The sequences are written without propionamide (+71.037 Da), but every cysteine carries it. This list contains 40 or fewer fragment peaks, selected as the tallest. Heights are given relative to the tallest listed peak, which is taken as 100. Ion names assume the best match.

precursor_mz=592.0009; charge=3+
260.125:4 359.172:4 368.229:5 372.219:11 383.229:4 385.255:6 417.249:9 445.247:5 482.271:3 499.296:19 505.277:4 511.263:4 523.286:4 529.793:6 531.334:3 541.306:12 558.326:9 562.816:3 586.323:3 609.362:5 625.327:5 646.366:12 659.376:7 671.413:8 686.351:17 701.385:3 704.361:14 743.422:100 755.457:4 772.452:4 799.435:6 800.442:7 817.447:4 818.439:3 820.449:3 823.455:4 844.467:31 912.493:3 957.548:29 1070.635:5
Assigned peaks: {"y3": 385.255, "y4": 499.296, "y5": 646.366, "y6": 743.422, "y6++": 372.219, "y7": 844.467, "y8": 957.548, "y9": 1070.635, "b3": 260.125, "b6": 541.306, "b7": 704.361, "b8": 817.447, "y3-NH3": 368.229, "y4-NH3": 482.271, "b6-H2O": 523.286, "b7-H2O": 686.351, "b8-H2O": 799.435, "precursor-NH3+++": 586.323, "int. PFN": 359.172, "int. TPAL": 383.229, "int. PALY": 445.247, "int. PALYI": 558.326, "int. PALYIL": 671.413}
Likeliest peptide: SATPALYILTPFNPIR - 0.99
Calculated monoisotopic mass: 1772.9825 Da
Precursor mass error: -0.9 ppm
Cleavages seen: 9 of 15
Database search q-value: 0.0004
Neutral mass: 1772.981 Da
Stretches of unproven order: S1-T3, P4-L6, P14-R16

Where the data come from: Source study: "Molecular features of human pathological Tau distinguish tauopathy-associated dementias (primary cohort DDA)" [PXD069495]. The sample originates from Homo sapiens. Sample conditions: material: cerebral cortex; clinical group: chronic traumatic encephalopathy; extract: sarkosyl-insoluble fraction. Proteolysis: trypsin. The experiment used timsTOF Pro as its mass spectrometer.